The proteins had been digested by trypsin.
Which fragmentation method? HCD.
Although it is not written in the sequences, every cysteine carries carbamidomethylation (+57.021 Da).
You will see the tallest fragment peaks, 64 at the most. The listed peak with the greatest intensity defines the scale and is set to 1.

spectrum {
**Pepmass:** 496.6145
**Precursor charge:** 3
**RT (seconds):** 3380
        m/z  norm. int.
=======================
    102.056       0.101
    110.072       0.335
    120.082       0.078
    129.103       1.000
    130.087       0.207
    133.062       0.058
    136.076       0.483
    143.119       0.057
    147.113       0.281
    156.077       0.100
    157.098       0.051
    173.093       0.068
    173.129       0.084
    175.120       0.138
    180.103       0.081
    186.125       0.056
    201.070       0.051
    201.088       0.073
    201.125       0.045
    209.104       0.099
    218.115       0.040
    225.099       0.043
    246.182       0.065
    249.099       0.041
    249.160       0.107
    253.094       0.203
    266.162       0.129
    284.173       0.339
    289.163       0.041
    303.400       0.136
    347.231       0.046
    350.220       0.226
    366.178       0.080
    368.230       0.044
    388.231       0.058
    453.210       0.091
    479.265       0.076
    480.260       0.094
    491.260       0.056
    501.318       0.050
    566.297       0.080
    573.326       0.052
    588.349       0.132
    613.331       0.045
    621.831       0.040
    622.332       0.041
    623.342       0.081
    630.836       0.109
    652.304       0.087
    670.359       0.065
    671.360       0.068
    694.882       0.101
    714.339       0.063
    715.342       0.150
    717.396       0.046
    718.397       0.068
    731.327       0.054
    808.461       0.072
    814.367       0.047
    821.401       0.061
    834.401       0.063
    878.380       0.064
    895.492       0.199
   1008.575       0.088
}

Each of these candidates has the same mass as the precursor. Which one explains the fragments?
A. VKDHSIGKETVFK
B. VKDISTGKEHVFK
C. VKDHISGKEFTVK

Best fit: C

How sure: very high
Labelled peaks: [(147.113, "y1"), (246.182, "y2"), (347.231, "y3"), (623.342, "y5"), (808.461, "y7"), (895.492, "y8"), (1008.575, "y9"), (573.326, "y10++"), (630.836, "y11++"), (694.882, "y12++"), (480.260, "b4"), (621.831, "b11++"), (671.360, "b12++"), (129.103, "y1-H2O"), (130.087, "y1-NH3"), (366.178, "internal DHI"), (453.210, "internal DHIS"), (102.056, "imm. E"), (110.072, "imm. H"), (120.082, "imm. F"), (622.332, "b11++ isotope")]